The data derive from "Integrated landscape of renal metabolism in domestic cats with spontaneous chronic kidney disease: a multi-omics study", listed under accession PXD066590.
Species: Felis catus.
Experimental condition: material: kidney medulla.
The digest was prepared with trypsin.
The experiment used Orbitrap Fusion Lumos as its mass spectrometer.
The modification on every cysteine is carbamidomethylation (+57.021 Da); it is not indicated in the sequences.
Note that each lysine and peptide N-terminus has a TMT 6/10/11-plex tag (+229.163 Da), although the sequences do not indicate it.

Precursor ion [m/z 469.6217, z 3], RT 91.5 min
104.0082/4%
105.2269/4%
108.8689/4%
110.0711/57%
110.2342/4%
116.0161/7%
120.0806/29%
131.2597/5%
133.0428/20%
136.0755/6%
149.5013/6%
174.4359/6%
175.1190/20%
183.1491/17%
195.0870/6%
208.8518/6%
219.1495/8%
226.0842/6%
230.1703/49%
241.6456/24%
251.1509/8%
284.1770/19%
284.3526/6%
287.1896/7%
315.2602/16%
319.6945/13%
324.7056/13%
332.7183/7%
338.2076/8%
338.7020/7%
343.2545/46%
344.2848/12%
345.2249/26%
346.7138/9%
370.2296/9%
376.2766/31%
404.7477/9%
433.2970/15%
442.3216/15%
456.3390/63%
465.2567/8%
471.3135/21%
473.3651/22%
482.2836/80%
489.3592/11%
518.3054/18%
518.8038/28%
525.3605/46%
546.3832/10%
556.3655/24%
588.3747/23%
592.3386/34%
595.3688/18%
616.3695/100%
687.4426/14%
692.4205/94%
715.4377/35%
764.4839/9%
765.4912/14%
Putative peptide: LLCVPIHGIR
P(correct): 0.99
Modifications: only the fixed ones; Molecular formula: C61[13C]4H112N17[15N]O14S; Theoretical neutral mass: 1405.8431 Da; Precursor mass error: +0.1 ppm; Matched intensity: 59%; Bond coverage: 8 of 9; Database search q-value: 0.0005; Protein match: Inositol-1-monophosphatase (IMPA1, A0ABI7W7E2); Protein positions: 222-231; Species: Felis catus
Peak annotations:
  616.3695 b3
  692.4205 y6
  482.2836 y4
  456.3390 b2
  110.0711 imm(H)
  230.1703 tag ion
  343.2545 b1
  715.4377 b4
  345.2249 y3
  241.6456 y4++
  588.3747 a3
  175.1190 y1
  133.0428 imm(C(cam))
  595.3688 y5
  518.3054 internal PIHGI
  315.2602 a1
  687.4426 a4
  346.7138 y6++
  251.1509 internal IH
  465.2567 y4-NH3
  195.0870 internal HG